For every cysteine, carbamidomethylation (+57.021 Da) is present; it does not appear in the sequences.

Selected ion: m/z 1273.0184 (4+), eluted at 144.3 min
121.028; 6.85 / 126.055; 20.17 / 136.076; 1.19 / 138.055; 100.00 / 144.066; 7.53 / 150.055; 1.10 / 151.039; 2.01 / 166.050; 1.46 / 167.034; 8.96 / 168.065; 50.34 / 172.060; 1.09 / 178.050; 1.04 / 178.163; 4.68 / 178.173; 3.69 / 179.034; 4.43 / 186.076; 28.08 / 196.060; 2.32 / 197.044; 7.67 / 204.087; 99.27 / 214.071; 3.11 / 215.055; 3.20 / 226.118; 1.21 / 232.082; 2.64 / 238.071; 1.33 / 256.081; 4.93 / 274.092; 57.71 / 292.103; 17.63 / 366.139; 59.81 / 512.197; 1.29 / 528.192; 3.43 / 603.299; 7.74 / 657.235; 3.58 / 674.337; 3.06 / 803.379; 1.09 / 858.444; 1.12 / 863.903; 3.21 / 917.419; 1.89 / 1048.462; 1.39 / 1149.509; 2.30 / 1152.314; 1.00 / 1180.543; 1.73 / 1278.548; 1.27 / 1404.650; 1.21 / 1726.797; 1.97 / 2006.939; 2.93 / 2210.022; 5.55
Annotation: 603.299 [y5], 674.337 [y6 +A], 803.379 [y7 +E], 917.419 [y8 +N], 1048.462 [y9 +M], 1149.509 [y10 +T], 1278.548 [y11 +E], 858.444 [b8], 1404.650 [b13], 138.055 [HexNAc fragment], 144.066 [HexNAc fragment], 168.065 [HexNAc-2H2O], 186.076 [HexNAc-H2O], 204.087 [HexNAc], 274.092 [NeuAc-H2O], 292.103 [NeuAc], 366.139 [HexHexNAc], 512.197 [HexHexNAcFuc], 528.192 [Hex2HexNAc], 657.235 [HexHexNAcNeuAc], 2006.939 [Y0], 2210.022 [Y1]
ID: AVISMLN(HexNAc6Hex7Fuc1NeuAc2)ETMNEAPEETK selected as M+1
Conf.: 90%
Modified residues: an N-glycan of composition HexNAc6Hex7Fuc1NeuAc2 on N7 | Chemical formula: C201H331N29O117S2 | Explained intensity: 83% | Bonds covered: 7 of 17 | Precursor neutral mass: 5088.044 Da (M+1 peak)

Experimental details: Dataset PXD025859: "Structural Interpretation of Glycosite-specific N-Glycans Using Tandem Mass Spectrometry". Proteins reduced (DTT), alkylated (iodoacetamide), trypsin digested twice, desalted on C18/HLB; intact glycopeptides enriched by Oasis MAX and/or ZIC-HILIC in different orders; some treated with exoglycosidases; LC-MS/MS on Orbitrap Fusion Lumos with stepped collision energy. Experimental condition: organism: Mus musculus; material: brain; treatment: untreated; extract: C18 desalting, MAX then HILIC glycopeptide enrichment. The digestion used trypsin. How were the spectra acquired? On Orbitrap Fusion Lumos, using HCD.